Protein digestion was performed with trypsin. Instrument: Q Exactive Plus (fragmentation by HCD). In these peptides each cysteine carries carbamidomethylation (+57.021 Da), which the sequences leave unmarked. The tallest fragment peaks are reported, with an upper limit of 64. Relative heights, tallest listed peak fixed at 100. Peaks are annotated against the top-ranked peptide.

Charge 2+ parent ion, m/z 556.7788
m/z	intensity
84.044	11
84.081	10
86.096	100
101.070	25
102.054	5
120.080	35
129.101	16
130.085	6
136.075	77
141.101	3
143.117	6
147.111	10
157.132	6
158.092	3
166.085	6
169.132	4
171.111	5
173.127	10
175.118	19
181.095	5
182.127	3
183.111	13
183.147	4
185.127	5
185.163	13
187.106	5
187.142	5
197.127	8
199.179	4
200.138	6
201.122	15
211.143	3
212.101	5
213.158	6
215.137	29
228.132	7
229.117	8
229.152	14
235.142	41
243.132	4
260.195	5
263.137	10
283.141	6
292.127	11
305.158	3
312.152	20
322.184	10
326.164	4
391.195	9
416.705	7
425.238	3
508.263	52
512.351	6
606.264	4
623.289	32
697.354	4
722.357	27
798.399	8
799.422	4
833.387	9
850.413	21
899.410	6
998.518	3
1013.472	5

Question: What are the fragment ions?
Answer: 175.118 -> y1; 322.184 -> y2; 508.263 -> y3; 623.289 -> y4; 722.357 -> y5; 850.413 -> y6; 1013.472 -> y7; 263.137 -> b2; 391.195 -> b3; 158.092 -> y1-NH3; 305.158 -> y2-NH3; 606.264 -> y4-NH3; 833.387 -> y6-NH3; 235.142 -> a2; 200.138 -> internal-QV-CO; 228.132 -> internal-QV; 292.127 -> internal-YQ; 84.044 -> Q-NH3 immonium; 101.070 -> Q immonium; 120.080 -> F immonium; 136.075 -> Y immonium

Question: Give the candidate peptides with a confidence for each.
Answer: VYQVN(+0.98)WFR (confidence 99%)

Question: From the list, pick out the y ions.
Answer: y1, y2, y3, y4, y5, y6 and y7.

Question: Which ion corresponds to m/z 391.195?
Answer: m/z 391.195, ion b3, the first 3 residues (VYQ), charge 1+.

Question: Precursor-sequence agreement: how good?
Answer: A theoretical m/z of 556.7798 puts the error at -1.8 ppm.